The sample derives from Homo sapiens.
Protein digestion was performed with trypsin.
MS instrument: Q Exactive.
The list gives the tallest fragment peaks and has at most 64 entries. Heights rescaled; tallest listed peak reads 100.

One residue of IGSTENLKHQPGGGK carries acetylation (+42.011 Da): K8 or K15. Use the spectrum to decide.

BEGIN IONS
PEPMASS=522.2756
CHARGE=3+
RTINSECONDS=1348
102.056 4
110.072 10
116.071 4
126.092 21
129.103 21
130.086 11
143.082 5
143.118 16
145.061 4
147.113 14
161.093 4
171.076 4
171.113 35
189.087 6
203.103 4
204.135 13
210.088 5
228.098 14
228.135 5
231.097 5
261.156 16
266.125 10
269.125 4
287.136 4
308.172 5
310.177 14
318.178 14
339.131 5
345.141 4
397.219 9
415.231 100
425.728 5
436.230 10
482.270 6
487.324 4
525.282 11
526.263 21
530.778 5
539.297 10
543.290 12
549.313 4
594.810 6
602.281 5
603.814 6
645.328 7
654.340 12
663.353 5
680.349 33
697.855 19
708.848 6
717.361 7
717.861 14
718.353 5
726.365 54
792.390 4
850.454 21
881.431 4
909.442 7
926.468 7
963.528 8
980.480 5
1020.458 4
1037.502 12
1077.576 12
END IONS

The site turns out to be K8: IGSTENLK[Acetyl]HQPGGGK. The evidence from y1 at 147.113, y3 at 261.156 and y5 at 415.231 fits K8 and not K15.

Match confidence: 90%
Matched peaks:
147.113	y1
204.135	y2
261.156	y3
318.178	y4
415.231	y5
543.290	y6
680.349	y7
850.454	y8
425.728	y8^2
482.270	y9^2
1077.576	y10
539.297	y10^2
603.814	y11^2
654.340	y12^2
697.855	y13^2
726.365	y14^2
171.113	b2
602.281	b6
129.103	y1-18
130.086	y1-17
526.263	y6-17
530.778	y10-17^2
594.810	y11-18^2
717.361	y14-18^2
143.118	a2
145.061	internal-GS
161.093	internal-ST-28
171.076	internal-ST-18
189.087	internal-ST
203.103	internal-TE-28
228.135	internal-NL
231.097	internal-TE
266.125	internal-HQ
269.125	internal-PGGG
308.172	internal-K[Acetyl]H
345.141	internal-TEN
436.230	internal-K[Acetyl]HQ
549.313	internal-LK[Acetyl]HQ
102.056	imm(E)
110.072	imm(H)
126.092	imm(K(ac)-17)